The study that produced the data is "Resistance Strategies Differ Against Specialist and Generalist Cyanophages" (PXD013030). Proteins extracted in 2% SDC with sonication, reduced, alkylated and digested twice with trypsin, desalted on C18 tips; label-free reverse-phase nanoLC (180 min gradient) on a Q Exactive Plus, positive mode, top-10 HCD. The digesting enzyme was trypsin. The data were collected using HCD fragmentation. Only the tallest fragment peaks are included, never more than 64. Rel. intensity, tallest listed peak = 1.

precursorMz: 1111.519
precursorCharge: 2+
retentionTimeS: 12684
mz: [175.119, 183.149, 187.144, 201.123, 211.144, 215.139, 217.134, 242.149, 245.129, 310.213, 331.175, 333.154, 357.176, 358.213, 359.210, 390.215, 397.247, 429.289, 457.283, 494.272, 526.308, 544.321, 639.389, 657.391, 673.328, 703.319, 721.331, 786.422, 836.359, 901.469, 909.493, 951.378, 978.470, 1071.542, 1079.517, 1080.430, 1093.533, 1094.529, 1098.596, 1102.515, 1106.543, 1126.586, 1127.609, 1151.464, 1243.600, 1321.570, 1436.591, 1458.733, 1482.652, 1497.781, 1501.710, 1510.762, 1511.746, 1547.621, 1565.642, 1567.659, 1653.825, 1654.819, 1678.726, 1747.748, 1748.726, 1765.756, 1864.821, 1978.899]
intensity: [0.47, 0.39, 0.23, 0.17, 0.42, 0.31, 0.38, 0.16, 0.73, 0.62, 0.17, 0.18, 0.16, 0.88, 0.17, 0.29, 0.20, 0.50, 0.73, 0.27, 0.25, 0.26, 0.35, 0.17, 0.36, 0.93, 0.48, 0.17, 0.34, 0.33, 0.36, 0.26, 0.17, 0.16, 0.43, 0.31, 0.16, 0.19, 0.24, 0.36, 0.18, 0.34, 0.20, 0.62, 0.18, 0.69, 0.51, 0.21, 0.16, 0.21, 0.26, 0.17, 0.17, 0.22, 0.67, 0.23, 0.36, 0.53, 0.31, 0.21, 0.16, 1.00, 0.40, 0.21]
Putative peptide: FPIVSIEDGLAEDDW[Oxidation]EGWK
How sure: likely, 70%
Measured neutral mass: 2221.023 Da
Identified fragments: 390.215 [y3], 721.331 [y5], 836.359 [y6], 951.378 [y7], 1080.430 [y8], 1151.464 [y9], 1321.570 [y11], 1436.591 [y12], 1565.642 [y13], 1678.726 [y14], 1765.756 [y15], 1864.821 [y16], 245.129 [b2], 358.213 [b3], 457.283 [b4], 901.469 [b8], 1501.710 [b14], 703.319 [y5-H2O], 1547.621 [y13-H2O], 1747.748 [y15-H2O], 1748.726 [y15-NH3], 526.308 [b5-H2O], 639.389 [b6-H2O], 217.134 [a2], 429.289 [a4], 1102.515 [precursor-H2O++], 183.149 [internal-PI-CO], 201.123 [internal-SI], 211.144 [internal-PI], 242.149 [internal-GLA], 310.213 [internal-PIV], 357.176 [internal-DGLA], 397.247 [internal-PIVS]